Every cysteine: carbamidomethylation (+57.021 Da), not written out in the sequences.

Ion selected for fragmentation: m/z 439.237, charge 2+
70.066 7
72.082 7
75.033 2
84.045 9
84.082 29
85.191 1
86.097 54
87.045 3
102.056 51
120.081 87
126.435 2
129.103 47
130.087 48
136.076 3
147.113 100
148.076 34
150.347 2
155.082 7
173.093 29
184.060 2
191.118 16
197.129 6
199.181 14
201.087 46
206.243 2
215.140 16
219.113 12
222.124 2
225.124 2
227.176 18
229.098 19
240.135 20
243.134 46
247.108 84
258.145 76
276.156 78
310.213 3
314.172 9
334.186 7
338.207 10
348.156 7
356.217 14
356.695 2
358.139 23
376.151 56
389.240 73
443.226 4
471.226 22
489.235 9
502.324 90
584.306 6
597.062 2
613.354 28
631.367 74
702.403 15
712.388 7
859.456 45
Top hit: [Formyl]-FAELLEK 0.85
Modifications: formylation on the N-terminus
Intensity explained: 90%
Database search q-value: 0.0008
Neutral mass: 876.459 Da
Residues whose order the peaks leave open: none
Peak labels:
mz,ion
147.113,y1
502.324,y4
120.081,Imm-F
247.108,b2
276.156,y2
258.145,y2-H2O
631.367,y5
389.240,y3
376.151,b3
86.097,Imm-L/I
102.056,Imm-E
130.087,y1-NH3
129.103,y1-H2O
243.134,internal EL
201.087,internal AE
148.076,a1
84.082,Imm-K-NH3
173.093,internal AE-CO
613.354,y5-H2O
358.139,b3-H2O
471.226,b4-H2O
229.098,b2-H2O
227.176,internal LL
215.140,internal EL-CO
702.403,y6
199.181,internal LL-CO
356.217,internal ELL
219.113,a2
338.207,internal ELL-H2O
314.172,internal AEL
84.045,Imm-E-H2O
489.235,b4
348.156,a3
584.306,b5-H2O
225.124,internal EL-H2O

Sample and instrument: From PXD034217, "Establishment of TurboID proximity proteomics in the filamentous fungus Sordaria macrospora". The analysed material came from Sordaria macrospora. Enzyme: trypsin. Note that the instrument was Q Exactive HF. Fragments with a clear isotope pattern were recalculated as singly charged ions.